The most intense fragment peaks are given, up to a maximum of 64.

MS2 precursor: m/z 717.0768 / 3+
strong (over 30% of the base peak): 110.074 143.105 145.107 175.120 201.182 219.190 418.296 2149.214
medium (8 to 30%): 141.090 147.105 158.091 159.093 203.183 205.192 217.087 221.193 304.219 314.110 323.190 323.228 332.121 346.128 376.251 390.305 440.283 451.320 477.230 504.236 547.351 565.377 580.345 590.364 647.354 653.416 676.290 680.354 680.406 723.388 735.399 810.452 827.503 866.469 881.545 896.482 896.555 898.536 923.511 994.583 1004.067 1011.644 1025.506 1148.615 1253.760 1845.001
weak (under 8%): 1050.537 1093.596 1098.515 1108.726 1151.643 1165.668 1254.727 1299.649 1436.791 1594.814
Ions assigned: y1 +R = 175.120 | y2 2+ +K(+304.21) = 304.219 | y4 +GY = 827.503 | y5 +A = 898.536 | y6 +L = 1011.644 | y8 +EI = 1253.760 | y12 2+ = 866.469 | b1 +(+304.21)-I = 418.296 | b2 +F = 565.377 | b3 +D = 680.406 | b5 +SE = 896.482 | b6 +E = 1025.506 | y1-NH3 = 158.091 | y6-NH3 = 994.583 | b2-H2O = 547.351 | a1 = 390.305 | precursor = 2149.214 | internal SEE = 346.128
Suggested sequence: (+304.21)-IFDSEEILAGYK(+304.21)R, 0.99
PTMs: an iTRAQ 8-plex tag on the N-terminus and an iTRAQ 8-plex tag on K12
Elemental formula: C84[13C]14H157N23[15N]2O28
Theoretical neutral mass: 2148.2040 Da
Explained intensity: 38%
Bonds covered: 10 of 12
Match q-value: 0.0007
From protein: Asparagine--tRNA ligase, cytoplasmic (NARS1, O43776)
Protein's organism: Homo sapiens
Stretches of unproven order: S4-E5, G10-Y11

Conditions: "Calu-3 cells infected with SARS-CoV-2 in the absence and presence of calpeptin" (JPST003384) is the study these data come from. Sample: Homo sapiens. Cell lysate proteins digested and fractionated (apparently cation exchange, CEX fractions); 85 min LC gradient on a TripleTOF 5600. Proteins were subjected to digestion with trypsin. The experiment used TripleTOF 5600 as its mass spectrometer.